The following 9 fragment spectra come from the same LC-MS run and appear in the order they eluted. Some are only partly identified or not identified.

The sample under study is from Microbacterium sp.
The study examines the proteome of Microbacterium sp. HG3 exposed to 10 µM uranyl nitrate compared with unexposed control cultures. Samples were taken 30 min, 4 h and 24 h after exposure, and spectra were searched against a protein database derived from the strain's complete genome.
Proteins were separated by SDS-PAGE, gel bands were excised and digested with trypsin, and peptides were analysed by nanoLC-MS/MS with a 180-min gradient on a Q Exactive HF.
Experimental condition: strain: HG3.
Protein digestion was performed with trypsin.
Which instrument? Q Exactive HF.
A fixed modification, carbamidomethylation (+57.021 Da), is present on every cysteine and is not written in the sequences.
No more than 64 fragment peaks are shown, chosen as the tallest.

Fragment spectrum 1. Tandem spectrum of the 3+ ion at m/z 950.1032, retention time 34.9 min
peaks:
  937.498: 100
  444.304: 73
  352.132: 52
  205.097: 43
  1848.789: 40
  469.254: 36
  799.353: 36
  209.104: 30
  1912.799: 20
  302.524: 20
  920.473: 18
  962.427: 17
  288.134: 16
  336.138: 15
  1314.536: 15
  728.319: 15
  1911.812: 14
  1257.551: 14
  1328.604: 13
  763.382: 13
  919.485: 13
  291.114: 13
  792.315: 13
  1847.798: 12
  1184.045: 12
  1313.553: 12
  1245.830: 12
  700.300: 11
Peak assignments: y3 (444.304), y8 (937.498), y8++ (469.254), b2 (205.097), b3 (336.138), b7 (792.315), b12 (1313.553), b17 (1911.812), y8-H2O (919.485), y8-NH3 (920.473), b7-CH4SO (728.319), b8-CH4SO (799.353), b17-CH4SO (1847.798), b24-H2O++ (1328.604), internal-AH (209.104), b17 isotope (1912.799)
Peptide call: GFMM[Oxidation]TAHAYTADQNLQDGPHSDLRR
Conf.: weak, 50%
Other candidates: GFM[Oxidation]MTAHAYTADQNLQDGPHSDLRR, weak, 40%

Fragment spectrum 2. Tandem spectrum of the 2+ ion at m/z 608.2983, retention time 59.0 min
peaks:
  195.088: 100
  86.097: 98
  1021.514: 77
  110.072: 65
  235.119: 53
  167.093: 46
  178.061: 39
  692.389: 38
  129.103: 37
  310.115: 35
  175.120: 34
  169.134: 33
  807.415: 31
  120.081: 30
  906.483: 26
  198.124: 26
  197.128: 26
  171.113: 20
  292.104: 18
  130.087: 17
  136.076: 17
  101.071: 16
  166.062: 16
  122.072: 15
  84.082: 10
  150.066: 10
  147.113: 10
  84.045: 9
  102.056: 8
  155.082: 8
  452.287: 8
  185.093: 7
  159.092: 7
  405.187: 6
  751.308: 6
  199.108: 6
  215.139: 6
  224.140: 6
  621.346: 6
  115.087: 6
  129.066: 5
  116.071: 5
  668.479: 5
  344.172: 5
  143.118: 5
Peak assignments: y1 (175.120), y4 (621.346), y5 (692.389), y6 (807.415), y7 (906.483), y8 (1021.514), b2 (195.088), b3 (310.115), y2-NH3 (344.172), b3-H2O (292.104), a2 (167.093), imm(L/I) (86.097), imm(H) (110.072), imm(F) (120.081), imm(W) (159.092)
Peptide call: GHDVDALFWR
Conf.: very strong, 99%
Theoretical neutral mass: 1214.5833 Da | Matched intensity: 58%

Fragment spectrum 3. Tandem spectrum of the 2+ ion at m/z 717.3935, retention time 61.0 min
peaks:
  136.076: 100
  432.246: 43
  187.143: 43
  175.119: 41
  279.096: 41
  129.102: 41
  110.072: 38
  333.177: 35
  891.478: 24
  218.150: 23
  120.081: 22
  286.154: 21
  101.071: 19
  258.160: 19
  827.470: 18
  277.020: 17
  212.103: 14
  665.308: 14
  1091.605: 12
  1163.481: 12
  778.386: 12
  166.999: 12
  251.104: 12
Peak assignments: y1 (175.119), y7 (665.308), y8 (778.386), y9 (891.478), y11 (1091.605), a2 (187.143), imm(Q) (101.071)
Peptide call: TLQTVILAAGM[Oxidation]GSR
Conf.: strong, 90%
Theoretical neutral mass: 1432.7708 Da | Matched intensity: 26%

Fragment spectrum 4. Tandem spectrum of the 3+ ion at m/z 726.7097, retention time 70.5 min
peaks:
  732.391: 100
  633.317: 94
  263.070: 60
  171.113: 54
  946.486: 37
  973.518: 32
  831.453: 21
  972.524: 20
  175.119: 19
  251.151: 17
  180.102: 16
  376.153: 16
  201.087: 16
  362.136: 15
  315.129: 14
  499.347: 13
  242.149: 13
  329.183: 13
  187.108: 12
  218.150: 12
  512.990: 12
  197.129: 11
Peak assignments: y2 (218.150), y6 (633.317), y7 (732.391), y8 (831.453), y9 (946.486), b2 (171.113), b3 (242.149), b10 (972.524), y3-NH3 (329.183), internal-AE (201.087), internal-M[Oxidation]D (263.070), internal-ADQ (315.129), internal-M[Oxidation]DV (362.136), internal-IM[Oxidation]D (376.153)
Peptide call: GLAEM[Oxidation]LKGGVIM[Oxidation]DVVTADQAK
Conf.: strong, 90%
Theoretical neutral mass: 2177.1072 Da | Matched intensity: 79%

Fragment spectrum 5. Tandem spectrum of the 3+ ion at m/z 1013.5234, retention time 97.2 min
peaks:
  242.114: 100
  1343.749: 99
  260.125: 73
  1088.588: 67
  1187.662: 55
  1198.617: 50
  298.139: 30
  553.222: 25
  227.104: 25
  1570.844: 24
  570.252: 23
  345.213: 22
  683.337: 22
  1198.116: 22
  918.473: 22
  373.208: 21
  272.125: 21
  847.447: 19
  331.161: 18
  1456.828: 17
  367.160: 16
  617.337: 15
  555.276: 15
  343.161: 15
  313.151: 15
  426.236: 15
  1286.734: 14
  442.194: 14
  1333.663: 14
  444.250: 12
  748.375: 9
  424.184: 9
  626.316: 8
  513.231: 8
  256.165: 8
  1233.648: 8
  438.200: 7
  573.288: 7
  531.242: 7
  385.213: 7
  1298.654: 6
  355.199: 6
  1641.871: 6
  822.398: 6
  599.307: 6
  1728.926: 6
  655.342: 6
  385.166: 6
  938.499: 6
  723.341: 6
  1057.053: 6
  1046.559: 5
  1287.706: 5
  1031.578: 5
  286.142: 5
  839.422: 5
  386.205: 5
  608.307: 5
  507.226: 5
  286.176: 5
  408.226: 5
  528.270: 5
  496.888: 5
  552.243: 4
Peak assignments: y21++ (1198.116), y22++ (1233.648), y24++ (1333.663), b3 (260.125), b4 (373.208), b5 (444.250), b6 (573.288), b3-H2O (242.114), b4-H2O (355.199), b5-H2O (426.236), b6-H2O (555.276), b7-H2O (626.316), a4 (345.213), internal-AIA (256.165), internal-AEA (272.125), internal-TAI (286.176), internal-GIQS (386.205), y21++ isotope (1198.617)
Peptide call: STAIAEAPADTTEETGIQSFIVTFNIRR
Conf.: weak, 60%
Other candidates: something unlisted, weak, 40%
Further peaks fit a co-eluting peptide: PEASANIGVVGLAVMGSNLAR, charge 2, m/z 1013.54; its peaks: b2 (227.104), b3 (298.139), b6 (570.252), y6 (617.337), b7 (683.337), y7 (748.375), b9 (839.422), y8 (847.447), b10 (938.499), y11 (1088.588), y12 (1187.662), y13 (1286.734), y14 (1343.749), y15 (1456.828)

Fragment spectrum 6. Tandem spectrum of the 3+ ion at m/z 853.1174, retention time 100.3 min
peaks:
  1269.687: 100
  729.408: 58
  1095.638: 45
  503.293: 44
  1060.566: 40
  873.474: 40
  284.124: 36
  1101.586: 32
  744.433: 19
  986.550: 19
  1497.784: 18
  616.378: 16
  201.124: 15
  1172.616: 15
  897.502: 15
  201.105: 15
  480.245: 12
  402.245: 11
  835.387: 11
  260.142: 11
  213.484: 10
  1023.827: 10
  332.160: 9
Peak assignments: y3 (402.245), y4 (503.293), y5 (616.378), y6 (744.433), y7 (873.474), y8 (986.550), y9 (1101.586), y10 (1172.616), y11 (1269.687), y13 (1497.784), b2 (260.142), b6 (729.408), b8 (897.502), b9 (1060.566), internal-TV (201.124), internal-PAD (284.124), internal-PAY (332.160)
Peptide call: MKGWLIPAYPMPADLEQITVQR
Conf.: very strong, 99%
Theoretical neutral mass: 2556.3233 Da | Matched intensity: 83%

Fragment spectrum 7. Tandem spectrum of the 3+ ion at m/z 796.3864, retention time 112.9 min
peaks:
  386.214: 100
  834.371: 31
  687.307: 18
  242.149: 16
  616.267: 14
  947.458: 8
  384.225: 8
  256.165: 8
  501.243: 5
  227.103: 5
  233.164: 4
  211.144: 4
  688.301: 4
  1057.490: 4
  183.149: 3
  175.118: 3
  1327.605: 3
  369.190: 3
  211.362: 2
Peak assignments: y1 (175.118), y4 (386.214), y5 (501.243), y6 (616.267), y7 (687.307), y8 (834.371), y9 (947.458), b3 (256.165), b4 (384.225), b12 (1327.605), y4-NH3 (369.190), y19-H2O++ (1057.490), internal-PE (227.103), internal-LQ (242.149)
Peptide call: AALQPEWLSDSELLFADDPGGR
Conf.: strong, 90%
Theoretical neutral mass: 2386.1441 Da | Matched intensity: 93%

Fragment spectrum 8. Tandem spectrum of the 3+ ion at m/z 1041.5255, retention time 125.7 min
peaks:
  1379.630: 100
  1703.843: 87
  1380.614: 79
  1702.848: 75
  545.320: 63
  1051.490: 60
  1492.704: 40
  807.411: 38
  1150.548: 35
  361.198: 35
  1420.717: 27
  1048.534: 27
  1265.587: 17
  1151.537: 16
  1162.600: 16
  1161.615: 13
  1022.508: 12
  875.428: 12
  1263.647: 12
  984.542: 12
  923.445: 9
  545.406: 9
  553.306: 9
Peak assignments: y2 (361.198), y4 (545.320), y6 (807.411), y8 (1051.490), y9 (1150.548), y10 (1265.587), y11 (1379.630), y12 (1492.704), y14 (1702.848), b10 (1048.534), b11 (1161.615), b14 (1420.717), y14 isotope (1703.843)
Peptide call: TPGHNPLM[Oxidation]LALTGTPLINDVEDFDAIWR
Conf.: strong, 90%
Theoretical neutral mass: 3121.5543 Da | Matched intensity: 77%

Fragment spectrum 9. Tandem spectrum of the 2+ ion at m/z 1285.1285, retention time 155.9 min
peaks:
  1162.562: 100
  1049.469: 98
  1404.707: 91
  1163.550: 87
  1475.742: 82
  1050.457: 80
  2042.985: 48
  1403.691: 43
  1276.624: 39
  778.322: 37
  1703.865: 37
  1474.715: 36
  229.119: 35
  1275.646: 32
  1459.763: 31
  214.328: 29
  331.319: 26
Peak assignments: y7 (778.322), y10 (1049.469), y11 (1162.562), y12 (1275.646), y14 (1403.691), y15 (1474.715), parent-NH3++ (1276.624), internal-DL (229.119)
Peptide call: VDDPTPIEDLAGAIITAVADDCAAR
Conf.: strong, 90%
Theoretical neutral mass: 2568.2377 Da | Matched intensity: 45%